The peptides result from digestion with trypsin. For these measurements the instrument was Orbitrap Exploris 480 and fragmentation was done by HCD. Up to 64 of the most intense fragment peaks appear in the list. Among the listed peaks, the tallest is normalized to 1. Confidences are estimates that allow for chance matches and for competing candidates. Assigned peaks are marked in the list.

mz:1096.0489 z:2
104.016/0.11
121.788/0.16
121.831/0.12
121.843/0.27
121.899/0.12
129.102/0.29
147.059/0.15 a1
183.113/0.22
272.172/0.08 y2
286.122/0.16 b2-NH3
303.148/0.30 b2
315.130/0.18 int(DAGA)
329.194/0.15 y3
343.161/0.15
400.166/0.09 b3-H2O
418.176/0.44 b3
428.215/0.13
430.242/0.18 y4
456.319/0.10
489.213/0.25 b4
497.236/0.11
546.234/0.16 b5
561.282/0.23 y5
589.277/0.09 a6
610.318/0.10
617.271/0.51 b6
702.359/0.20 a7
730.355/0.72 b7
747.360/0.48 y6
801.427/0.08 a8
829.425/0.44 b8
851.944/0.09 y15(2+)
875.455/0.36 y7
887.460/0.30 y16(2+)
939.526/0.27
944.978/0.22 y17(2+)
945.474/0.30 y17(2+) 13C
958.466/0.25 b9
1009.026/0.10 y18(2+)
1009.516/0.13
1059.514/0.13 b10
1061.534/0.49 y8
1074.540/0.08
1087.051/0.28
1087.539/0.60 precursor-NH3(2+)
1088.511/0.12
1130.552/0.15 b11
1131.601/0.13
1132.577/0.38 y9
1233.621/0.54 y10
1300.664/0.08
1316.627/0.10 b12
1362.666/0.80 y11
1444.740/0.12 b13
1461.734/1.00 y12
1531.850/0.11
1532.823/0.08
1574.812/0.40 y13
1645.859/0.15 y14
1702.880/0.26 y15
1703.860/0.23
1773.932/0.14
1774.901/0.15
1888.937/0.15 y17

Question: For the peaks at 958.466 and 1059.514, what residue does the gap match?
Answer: A gap of 101.048 fits threonine (T), residue mass 101.048.

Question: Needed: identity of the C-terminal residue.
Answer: Arginine [R].

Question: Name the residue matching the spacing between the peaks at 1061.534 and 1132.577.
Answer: Between the peaks lies a gap of 71.043, matching alanine (A), for which the residue mass is 71.037.

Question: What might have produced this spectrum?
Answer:
* C[+71.0371]KDAGAIVETAWKWMTGPR - 90%

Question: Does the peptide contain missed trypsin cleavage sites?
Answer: n = 2; after K2 and K13.